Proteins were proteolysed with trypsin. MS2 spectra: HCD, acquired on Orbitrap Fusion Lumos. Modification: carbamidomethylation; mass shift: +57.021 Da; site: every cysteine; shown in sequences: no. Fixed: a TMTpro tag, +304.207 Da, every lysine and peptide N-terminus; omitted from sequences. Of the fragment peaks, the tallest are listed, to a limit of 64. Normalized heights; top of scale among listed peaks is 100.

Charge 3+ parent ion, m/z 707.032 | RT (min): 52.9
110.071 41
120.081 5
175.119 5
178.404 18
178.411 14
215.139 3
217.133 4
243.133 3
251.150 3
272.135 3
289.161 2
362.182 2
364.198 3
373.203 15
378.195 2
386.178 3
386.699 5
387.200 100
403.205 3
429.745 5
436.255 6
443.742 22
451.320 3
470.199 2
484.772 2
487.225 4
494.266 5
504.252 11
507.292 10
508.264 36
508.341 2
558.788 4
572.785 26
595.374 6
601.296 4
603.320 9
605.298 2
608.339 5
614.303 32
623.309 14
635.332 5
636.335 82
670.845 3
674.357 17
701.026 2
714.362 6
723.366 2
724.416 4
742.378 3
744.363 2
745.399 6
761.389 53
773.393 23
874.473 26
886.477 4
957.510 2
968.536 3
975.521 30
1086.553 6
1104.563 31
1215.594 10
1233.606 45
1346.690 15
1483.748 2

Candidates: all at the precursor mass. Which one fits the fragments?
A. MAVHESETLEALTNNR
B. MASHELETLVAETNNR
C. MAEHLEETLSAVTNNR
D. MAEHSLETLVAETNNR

C (MAEHLEETLSAVTNNR). b and y ions matched: 6 for A, 6 for B, 25 for C and 12 for D.

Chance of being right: 0.99
Fragment ions: b4++ 387.200; b3 636.335; y7 761.389; y11 1233.606; H immonium 110.071; b6++ 508.264; b8-H2O++ 614.303; y10 1104.563; y9 975.521; y8 874.473; b7++ 572.785; b4 773.393; b5++ 443.742; y6 674.357; y12 1346.690; b8++ 623.309; y4 504.252; y11-H2O 1215.594; b2 507.292; y5 603.320; b10-H2O++ 714.362; a4 745.399; b1 436.255; y10-H2O 1086.553; a3 608.339; y1 175.119; y4-NH3 487.225; b5 886.477; int TL 215.139; y13++ 742.378; int HL 251.150; y2-NH3 272.135; y3 403.205; int LE 243.133; b9-H2O++ 670.845; y3-NH3 386.178; b4-H2O++ 378.195; y9-H2O 957.510; y7-NH3 744.363; b10++ 723.366; p-H2O+++ 701.026; y2 289.161; y13 1483.748